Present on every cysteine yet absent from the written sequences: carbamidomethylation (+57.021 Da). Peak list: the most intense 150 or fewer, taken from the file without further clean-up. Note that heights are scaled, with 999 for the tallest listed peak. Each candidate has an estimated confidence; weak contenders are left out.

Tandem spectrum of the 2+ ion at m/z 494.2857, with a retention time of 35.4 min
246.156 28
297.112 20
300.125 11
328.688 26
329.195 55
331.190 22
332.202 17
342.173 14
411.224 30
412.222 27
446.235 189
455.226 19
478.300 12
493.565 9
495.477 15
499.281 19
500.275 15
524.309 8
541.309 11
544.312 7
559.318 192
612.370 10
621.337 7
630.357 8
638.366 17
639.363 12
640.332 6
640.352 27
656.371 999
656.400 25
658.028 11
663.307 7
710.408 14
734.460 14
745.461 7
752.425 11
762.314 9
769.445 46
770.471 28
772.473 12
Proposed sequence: AFIPLAEAR, very high, 99%
Modified residues: none
Theoretical neutral mass: 986.5549 Da
Precursor mass error: +2.0 ppm
Cleavages seen: 4 of 8
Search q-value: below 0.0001
Protein match: Cyclic beta 1-2 glucan synthetase (BruAb1_0108, Q57FR0)
Protein positions: 2581-2589
Precursor neutral mass: 986.557 Da
Residues the ladder does not order: A1-I3, A6-E7, A8-R9
Annotation: y2 +AR (246.156), y4 +AE (446.235), y5 +L (559.318), y6 +P (656.371), y6++ (328.688), y5-H2O (541.309), y6-H2O (638.366), y7-NH3 (752.425), PLAE internal (411.224)

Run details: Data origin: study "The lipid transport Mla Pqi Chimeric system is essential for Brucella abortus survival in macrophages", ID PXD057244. Organism(s): Brucella abortus. Sample conditions: material: cell lysate; extract: Strep-tag affinity pull-down of MpcA (MagStrep XT beads). enzyme=trypsin. MS used: timsTOF Pro.